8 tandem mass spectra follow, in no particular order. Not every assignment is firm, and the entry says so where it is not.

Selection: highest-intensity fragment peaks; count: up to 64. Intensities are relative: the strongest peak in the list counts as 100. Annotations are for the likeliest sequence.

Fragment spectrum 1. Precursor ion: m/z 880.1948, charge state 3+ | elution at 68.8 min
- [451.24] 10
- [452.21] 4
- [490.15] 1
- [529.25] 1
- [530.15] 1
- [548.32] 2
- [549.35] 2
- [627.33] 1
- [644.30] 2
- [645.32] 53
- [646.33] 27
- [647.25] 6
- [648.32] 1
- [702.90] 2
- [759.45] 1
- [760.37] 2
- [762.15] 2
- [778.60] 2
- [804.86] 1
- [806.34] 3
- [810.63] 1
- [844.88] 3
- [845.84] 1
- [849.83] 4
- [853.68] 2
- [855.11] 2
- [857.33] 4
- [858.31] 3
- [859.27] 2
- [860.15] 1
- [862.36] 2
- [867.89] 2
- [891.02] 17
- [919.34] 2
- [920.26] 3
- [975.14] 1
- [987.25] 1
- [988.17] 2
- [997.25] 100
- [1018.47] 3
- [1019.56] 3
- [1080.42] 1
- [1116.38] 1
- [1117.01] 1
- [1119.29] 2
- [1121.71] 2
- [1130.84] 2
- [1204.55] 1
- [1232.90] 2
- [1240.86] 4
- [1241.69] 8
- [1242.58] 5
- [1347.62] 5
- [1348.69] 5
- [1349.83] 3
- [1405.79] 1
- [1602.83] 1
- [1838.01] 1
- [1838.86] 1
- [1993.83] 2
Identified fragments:
m/z 451.24: y1
m/z 645.32: y3
m/z 857.33: y5
m/z 806.34: b5
m/z 919.34: b6
m/z 1018.47: b7
m/z 1347.62: b10
m/z 891.02: b11 2+
m/z 452.21: y1 13C
m/z 646.33: y3 13C
m/z 858.31: y5 13C
m/z 1348.69: b10 13C
Candidate sequences:
  (tmtpro)-TASIEIVTLDK(tmtpro)PDPPK(tmtpro) isolated at M+2 [confident]
Formula: C101[13C]21H205N21[15N]6O35

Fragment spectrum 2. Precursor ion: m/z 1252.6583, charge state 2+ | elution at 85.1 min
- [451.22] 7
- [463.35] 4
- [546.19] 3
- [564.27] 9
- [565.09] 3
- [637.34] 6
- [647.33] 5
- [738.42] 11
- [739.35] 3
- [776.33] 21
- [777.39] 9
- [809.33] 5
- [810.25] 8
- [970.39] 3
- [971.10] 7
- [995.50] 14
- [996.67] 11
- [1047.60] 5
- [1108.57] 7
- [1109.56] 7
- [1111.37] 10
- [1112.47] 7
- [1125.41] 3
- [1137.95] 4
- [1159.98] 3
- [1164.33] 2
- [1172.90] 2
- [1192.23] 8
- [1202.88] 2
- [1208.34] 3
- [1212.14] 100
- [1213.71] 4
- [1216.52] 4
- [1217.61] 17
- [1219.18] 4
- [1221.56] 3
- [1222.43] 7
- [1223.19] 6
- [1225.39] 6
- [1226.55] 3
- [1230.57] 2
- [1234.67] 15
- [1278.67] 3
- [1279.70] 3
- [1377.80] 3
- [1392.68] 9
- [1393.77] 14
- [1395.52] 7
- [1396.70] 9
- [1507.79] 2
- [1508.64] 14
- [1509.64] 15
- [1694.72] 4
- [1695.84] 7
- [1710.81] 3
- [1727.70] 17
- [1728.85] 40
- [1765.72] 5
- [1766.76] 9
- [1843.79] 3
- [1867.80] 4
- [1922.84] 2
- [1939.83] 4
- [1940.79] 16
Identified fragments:
m/z 451.22: y1
m/z 637.34: y2
m/z 738.42: y3
m/z 809.33: y4
m/z 995.50: y5
m/z 1108.57: y6
m/z 1221.56: y7
m/z 1278.67: y8
m/z 1392.68: y9
m/z 1507.79: y10
m/z 1727.70: y12
m/z 1939.83: y14
m/z 970.39: y14 2+
m/z 564.27: b3
m/z 776.33: b5
m/z 1111.37: b8
m/z 1225.39: b9
m/z 1395.52: b11
m/z 1508.64: b12
m/z 1694.72: b13
m/z 1765.72: b14
m/z 1710.81: y12-NH3
m/z 1922.84: y14-NH3
m/z 546.19: b3-H2O
m/z 565.09: b3 13C
m/z 739.35: y3 13C
m/z 777.39: b5 13C
m/z 996.67: y5 13C
m/z 1112.47: b8 13C
m/z 1226.55: b9 13C
m/z 1279.70: y8 13C
m/z 1509.64: b12 13C
Candidate sequences:
  (tmtpro)-ASTPN(deam)GYDNGIIWATWK(tmtpro) isolated at M+1 [probable]
Formula: C103[13C]14H173N23[15N]4O33

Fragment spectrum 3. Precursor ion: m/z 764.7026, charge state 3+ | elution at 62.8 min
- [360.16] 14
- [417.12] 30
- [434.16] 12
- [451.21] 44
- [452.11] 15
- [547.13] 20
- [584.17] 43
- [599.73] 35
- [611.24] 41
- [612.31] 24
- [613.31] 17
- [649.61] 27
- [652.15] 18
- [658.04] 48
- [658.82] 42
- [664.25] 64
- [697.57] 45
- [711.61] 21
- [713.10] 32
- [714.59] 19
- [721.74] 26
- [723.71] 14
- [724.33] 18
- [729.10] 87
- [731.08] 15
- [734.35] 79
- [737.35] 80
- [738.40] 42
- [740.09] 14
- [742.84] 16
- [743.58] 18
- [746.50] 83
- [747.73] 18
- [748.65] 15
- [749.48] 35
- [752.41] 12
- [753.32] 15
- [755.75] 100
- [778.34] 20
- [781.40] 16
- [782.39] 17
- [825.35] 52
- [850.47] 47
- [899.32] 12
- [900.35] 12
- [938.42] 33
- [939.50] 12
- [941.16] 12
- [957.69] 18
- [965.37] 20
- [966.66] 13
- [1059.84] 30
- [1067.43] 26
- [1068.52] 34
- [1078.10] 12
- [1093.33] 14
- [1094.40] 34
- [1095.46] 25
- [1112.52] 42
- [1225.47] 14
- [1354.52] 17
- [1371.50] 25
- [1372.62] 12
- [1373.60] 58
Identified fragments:
m/z 360.16: y3
m/z 584.17: y5
m/z 825.35: y7
m/z 938.42: y8
m/z 1067.43: y9
m/z 599.73: y10 2+
m/z 664.25: y11 2+
m/z 721.74: y12 2+
m/z 778.34: y13 2+
m/z 737.35: b4
m/z 850.47: b5
m/z 965.37: b6
m/z 1094.40: b7
m/z 1225.47: b8
m/z 1354.52: b9
m/z 734.35: b10 2+
m/z 1059.84: b16 2+
m/z 547.13: b2-H2O
m/z 738.40: b4 13C
m/z 939.50: y8 13C
m/z 1095.46: b7 13C
Candidate sequences:
  (tmtpro)-MEGDLN(deam)EMEIQLSHANR [confident]
Formula: C88[13C]7H155N25[15N]2O34S2
Precursor error: +0.6 ppm

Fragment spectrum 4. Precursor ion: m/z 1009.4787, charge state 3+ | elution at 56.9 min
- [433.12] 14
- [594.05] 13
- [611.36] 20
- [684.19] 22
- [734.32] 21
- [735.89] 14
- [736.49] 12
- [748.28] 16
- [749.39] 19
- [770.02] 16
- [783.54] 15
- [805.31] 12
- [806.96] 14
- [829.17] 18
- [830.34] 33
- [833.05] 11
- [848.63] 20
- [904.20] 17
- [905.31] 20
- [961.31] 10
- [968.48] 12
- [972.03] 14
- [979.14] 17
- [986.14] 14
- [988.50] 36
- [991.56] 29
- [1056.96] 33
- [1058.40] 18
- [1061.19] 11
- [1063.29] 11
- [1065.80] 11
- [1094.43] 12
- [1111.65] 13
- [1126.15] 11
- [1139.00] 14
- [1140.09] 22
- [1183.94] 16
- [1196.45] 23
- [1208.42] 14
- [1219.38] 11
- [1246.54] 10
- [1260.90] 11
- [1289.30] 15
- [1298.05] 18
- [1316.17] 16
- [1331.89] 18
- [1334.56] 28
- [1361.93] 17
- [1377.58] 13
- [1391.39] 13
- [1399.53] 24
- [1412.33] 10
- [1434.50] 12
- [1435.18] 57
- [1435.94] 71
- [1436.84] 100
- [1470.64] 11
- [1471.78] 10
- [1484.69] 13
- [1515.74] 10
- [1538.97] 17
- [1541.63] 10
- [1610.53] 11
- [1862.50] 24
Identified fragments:
m/z 611.36: y2
m/z 748.28: y3
m/z 1470.64: y8
m/z 735.89: y8 2+
m/z 1196.45: y16 2+
m/z 1289.30: y18 2+
m/z 734.32: b5
m/z 805.31: b6
m/z 968.48: b7
m/z 986.14: b15 2+
m/z 1208.42: b18 2+
m/z 1056.96: b16-H2O 2+
m/z 1471.78: y8 13C
Candidate sequences:
  (tmtpro)-GSSVVAYEGQSWHDYC(cam)FHC(cam)K(tmtpro) isolated at M+1 [confident]
Formula: C122[13C]14H195N31[15N]4O39S2

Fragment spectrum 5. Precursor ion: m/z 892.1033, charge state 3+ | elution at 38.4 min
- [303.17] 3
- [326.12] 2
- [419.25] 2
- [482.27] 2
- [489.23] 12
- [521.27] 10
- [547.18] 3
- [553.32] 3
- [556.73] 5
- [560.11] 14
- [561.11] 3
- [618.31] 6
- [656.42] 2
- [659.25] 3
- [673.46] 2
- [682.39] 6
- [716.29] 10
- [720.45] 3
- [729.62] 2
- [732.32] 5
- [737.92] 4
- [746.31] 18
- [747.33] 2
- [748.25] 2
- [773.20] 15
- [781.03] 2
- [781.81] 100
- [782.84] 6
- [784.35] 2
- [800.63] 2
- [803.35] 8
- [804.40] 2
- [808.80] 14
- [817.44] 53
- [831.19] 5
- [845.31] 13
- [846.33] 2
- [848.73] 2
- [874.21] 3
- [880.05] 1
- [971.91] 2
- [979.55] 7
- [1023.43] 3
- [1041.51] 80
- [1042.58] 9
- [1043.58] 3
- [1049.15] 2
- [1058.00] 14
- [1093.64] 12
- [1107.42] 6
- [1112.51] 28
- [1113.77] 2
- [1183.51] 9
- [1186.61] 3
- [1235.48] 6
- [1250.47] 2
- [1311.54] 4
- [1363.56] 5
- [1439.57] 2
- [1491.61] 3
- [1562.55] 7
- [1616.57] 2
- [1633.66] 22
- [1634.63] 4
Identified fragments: none
Candidate sequences: no peptide assigned

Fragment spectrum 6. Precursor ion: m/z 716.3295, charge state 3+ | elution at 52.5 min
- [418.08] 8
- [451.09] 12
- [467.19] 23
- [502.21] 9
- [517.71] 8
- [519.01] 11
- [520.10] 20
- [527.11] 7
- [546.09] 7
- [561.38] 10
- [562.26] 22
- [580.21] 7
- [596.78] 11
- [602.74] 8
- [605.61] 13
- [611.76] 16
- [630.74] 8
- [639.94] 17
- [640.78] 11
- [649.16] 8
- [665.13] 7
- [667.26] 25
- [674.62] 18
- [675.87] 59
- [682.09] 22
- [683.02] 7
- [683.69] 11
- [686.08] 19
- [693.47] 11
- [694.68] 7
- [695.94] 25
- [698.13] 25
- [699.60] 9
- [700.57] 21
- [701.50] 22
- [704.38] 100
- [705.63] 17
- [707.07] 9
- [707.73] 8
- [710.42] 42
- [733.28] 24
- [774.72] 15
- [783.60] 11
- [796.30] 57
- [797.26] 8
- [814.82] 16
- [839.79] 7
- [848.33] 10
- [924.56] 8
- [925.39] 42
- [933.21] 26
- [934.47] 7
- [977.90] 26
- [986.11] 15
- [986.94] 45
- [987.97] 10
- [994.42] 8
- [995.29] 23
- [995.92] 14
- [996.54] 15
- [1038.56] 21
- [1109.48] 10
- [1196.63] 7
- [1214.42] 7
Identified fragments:
m/z 418.08: y3
m/z 519.01: y4
m/z 682.09: y5
m/z 1109.48: y8
m/z 611.76: y9 2+
m/z 667.26: b4
m/z 925.39: b6
m/z 1038.56: b7
m/z 733.28: b10 2+
m/z 986.94: b14 2+
m/z 665.13: y5-NH3
m/z 546.09: y8-H2O 2+
m/z 602.74: y9-H2O 2+
m/z 977.90: b14-H2O 2+
m/z 502.21: b3-H2O or y4-NH3
m/z 520.10: b3 or b7 2+
m/z 675.87: y10 2+ or b9 2+
m/z 796.30: y6 or b5
m/z 814.82: b11 2+ or y12 2+
m/z 710.42: precursor-H2O 3+
m/z 683.02: y5 13C
Candidate sequences:
  (tmtpro)-GASFEELC(cam)H(ox)NYTQDR [likely]

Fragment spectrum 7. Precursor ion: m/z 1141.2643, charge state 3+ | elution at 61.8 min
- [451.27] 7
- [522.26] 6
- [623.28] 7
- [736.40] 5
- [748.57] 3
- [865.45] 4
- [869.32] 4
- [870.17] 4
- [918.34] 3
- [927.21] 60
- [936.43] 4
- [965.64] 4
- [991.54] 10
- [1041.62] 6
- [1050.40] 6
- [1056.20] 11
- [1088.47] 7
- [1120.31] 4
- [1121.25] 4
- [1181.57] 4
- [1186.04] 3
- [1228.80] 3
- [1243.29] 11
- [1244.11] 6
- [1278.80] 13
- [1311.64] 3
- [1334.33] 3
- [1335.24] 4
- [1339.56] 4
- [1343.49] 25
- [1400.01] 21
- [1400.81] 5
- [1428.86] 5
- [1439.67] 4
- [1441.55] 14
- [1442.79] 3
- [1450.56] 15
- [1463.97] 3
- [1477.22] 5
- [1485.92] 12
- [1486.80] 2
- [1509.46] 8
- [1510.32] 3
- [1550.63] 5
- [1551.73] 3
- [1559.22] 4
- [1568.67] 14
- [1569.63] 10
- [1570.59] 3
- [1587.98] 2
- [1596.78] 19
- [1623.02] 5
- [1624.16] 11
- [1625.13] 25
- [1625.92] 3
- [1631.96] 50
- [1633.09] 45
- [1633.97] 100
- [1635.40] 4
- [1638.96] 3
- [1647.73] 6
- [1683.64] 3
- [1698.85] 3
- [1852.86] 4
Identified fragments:
m/z 451.27: y1
m/z 522.26: y2
m/z 623.28: y3
m/z 736.40: y4
m/z 865.45: y5
m/z 936.43: y6
m/z 1050.40: y7
m/z 1181.57: y8
m/z 1439.67: y10
m/z 1568.67: y11
m/z 1683.64: y12
m/z 1041.62: y15 2+
m/z 1228.80: y18 2+
m/z 1509.46: y20 2+
m/z 965.64: b3
m/z 1339.56: b6
m/z 748.57: b7 2+
m/z 1852.86: b10
m/z 927.21: b10 2+
m/z 991.54: b11 2+
m/z 1056.20: b12 2+
m/z 1186.04: b14 2+
m/z 1243.29: b15 2+
m/z 1278.80: b16 2+
m/z 1343.49: b17 2+
m/z 1400.01: b18 2+
m/z 1450.56: b19 2+
m/z 1485.92: b20 2+
m/z 1311.64: a6
m/z 1441.55: b19-H2O 2+ or b19-NH3 2+
m/z 1569.63: y11 13C
Candidate sequences:
  (tmtpro)-VK(tmtpro)EMNERLEDEEEMNAELTAK(tmtpro) isolated at M+1 [confident]
Formula: C126[13C]21H245N31[15N]6O50S2

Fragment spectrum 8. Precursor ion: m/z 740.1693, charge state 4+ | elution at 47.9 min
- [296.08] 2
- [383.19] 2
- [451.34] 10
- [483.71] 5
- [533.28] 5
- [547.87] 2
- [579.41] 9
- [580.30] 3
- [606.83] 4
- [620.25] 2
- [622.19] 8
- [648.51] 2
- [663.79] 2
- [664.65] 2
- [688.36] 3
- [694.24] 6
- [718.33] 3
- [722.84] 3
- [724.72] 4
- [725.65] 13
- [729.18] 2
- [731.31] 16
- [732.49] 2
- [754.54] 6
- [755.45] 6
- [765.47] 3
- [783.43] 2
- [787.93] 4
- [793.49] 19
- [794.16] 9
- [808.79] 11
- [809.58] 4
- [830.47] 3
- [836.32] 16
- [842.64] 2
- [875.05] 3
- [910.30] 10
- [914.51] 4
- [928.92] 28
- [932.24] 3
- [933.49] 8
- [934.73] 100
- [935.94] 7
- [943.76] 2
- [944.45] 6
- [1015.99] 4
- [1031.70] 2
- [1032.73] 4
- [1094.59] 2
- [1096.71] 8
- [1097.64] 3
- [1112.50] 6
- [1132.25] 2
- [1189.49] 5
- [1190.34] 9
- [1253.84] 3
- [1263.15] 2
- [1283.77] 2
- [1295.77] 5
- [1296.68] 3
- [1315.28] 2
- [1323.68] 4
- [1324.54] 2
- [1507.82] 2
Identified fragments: none
Candidate sequences: unidentified

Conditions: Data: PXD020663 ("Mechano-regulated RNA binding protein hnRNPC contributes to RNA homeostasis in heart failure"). In terms of species, the sample is from Homo sapiens. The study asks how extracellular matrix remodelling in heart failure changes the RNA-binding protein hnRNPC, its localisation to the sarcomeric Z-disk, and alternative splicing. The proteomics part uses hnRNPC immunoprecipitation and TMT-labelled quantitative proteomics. enzyme=trypsin. The measurements used Orbitrap Fusion Lumos as the mass spectrometer and CID for fragmentation. The fragment scans are low resolution (about ±0.5 m/z).